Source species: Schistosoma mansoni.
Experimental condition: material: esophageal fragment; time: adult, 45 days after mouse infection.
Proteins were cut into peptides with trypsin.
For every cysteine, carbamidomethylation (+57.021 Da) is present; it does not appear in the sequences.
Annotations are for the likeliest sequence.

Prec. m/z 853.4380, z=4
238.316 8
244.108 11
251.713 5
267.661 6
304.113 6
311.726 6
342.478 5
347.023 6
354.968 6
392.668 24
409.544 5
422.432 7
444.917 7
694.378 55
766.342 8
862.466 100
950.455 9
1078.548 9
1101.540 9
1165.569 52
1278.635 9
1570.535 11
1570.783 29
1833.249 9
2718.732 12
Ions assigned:
694.378 → y6
862.466 → y8
1078.548 → y10
1165.569 → y11
1278.635 → y12
1101.540 → b10-H2O
244.108 → int. GW
304.113 → int. SDT
Plausible peptides:
#1 SSKFFNHLSAVAESVTALGWLSDTPAPSTYVK (low)